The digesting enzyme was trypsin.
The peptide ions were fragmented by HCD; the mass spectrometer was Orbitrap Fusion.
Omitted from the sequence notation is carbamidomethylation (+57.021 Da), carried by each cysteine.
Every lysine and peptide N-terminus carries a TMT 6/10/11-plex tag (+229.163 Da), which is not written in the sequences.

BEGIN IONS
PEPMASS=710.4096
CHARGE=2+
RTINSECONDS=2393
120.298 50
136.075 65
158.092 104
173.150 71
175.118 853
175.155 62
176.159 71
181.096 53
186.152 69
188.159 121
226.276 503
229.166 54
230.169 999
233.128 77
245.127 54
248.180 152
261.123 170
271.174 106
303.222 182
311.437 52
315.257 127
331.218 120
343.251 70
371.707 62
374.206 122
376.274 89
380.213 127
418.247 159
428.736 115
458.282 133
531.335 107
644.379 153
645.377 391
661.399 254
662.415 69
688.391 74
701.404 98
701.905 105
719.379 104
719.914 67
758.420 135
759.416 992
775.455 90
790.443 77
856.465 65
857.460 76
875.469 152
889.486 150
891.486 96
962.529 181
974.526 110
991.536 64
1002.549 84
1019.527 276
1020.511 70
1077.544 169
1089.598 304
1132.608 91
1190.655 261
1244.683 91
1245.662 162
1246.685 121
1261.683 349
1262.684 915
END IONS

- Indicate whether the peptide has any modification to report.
  No, none to report.

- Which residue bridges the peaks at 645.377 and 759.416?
  The interval measures 114.039 and matches asparagine (N), residue mass 114.043.

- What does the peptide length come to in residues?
  10 residues long.

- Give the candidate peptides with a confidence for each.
  TSLNNPYIIR (0.99)

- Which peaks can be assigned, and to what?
  136.08 -> imm. Y, 158.09 -> y1-NH3, 175.12 -> y1, 230.17 -> whole tag, 233.13 -> int(PY-CO), 261.12 -> int(PY), 271.17 -> y2-NH3, 303.22 -> a1, 331.22 -> b1, 374.21 -> int(PYI), 418.25 -> b2, 531.34 -> b3, 644.38 -> y5-NH3, 645.38 -> b4, 661.40 -> y5, 701.40 -> prec-H2O++, 701.91 -> prec-NH3++, 758.42 -> y6-NH3, 759.42 -> b5, 775.46 -> y6, 856.47 -> b6, 889.49 -> y7, 991.54 -> a7, 1002.55 -> y8, 1019.53 -> b7, 1089.60 -> y9, 1132.61 -> b8

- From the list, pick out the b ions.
  b1, b2, b3, b4, b5, b6, b7 and b8.